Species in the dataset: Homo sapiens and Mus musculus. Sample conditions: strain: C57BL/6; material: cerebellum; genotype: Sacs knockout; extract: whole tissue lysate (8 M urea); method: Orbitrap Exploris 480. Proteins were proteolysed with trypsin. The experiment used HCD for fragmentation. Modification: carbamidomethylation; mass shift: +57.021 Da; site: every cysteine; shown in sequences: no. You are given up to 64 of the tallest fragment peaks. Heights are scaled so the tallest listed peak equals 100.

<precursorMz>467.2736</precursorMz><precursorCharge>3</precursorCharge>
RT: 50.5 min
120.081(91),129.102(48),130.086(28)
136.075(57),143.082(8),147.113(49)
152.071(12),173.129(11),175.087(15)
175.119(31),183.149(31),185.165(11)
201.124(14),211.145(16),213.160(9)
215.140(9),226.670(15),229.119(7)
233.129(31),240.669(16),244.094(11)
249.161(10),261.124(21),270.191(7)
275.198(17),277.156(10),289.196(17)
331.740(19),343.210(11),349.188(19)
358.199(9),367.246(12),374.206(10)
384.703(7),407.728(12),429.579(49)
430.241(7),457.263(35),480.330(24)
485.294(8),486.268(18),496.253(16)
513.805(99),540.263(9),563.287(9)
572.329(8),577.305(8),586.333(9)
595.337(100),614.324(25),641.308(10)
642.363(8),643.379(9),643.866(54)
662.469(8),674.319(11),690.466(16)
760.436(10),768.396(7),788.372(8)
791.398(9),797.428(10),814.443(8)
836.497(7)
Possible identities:
* LPYLVELSPGRR [99%]
Chemical formula: C64H106N18O17; Mass error: +0.5 ppm; Precursor neutral mass: 1398.799 Da
Identified fragments: {"y10²⁺": 595.337, "y9²⁺": 513.805, "imm. Y": 136.075, "y11²⁺": 643.866, "y11³⁺": 429.579, "y8²⁺": 457.263, "y1": 175.119, "a2": 183.149, "b2": 211.145, "y7²⁺": 407.728, "y6²⁺": 343.210, "b3": 374.206, "y7-NH3": 797.428, "y10-H2O²⁺": 586.333, "y7": 814.443, "y4": 485.294, "y5": 572.329}
Looks chimeric with: RISEQFTAM(+15.99)FR (3+), giving b2 270.191, b4 486.268, y4 540.263, b5 614.324, y5 641.308, y6 788.372